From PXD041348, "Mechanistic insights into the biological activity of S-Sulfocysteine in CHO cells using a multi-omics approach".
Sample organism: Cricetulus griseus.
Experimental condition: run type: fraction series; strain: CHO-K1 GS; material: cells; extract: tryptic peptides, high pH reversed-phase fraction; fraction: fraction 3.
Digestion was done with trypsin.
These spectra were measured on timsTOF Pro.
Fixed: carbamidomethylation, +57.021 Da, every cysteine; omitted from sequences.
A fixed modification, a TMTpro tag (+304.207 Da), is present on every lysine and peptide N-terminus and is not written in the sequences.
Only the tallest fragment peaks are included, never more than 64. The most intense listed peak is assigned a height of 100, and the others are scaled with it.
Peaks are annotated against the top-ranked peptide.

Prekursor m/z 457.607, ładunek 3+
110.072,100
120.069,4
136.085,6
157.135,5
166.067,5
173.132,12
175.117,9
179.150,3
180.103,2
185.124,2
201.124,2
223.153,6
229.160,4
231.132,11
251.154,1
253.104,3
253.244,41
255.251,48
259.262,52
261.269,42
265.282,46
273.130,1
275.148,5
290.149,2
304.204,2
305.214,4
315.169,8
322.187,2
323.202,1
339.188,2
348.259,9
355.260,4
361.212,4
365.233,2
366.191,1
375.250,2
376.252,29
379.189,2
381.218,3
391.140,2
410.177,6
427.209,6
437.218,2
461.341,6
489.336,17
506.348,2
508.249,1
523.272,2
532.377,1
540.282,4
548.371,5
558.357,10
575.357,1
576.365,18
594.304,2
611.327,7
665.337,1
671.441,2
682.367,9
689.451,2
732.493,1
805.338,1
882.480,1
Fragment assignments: 110.072 (imm. H) | 175.117 (y1) | 201.124 (int IS) | 290.149 (y2) | 305.214 (intact tag) | 322.187 (int ALH) | 348.259 (a1) | 376.252 (b1) | 410.177 (y3-17) | 427.209 (y3) | 437.218 (int ALHD) | 461.341 (a2) | 489.336 (b2) | 523.272 (y4-17) | 540.282 (y4) | 548.371 (a3) | 558.357 (b3-18) | 576.365 (b3) | 594.304 (y5-17) | 611.327 (y5) | 665.337 (y6-17) | 671.441 (b4-18) | 682.367 (y6) | 689.451 (b4) | 882.480 (y8)
Best candidate: AISLAALHDR
Conf.: near certain
Not ruled out: none found
Mods: only the fixed ones
Theoretical neutral mass: 1369.8002 Da
Intensity explained: 43%
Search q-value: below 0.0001
Precursor neutral mass: 1369.799 Da
Order not fixed by the main ion series: none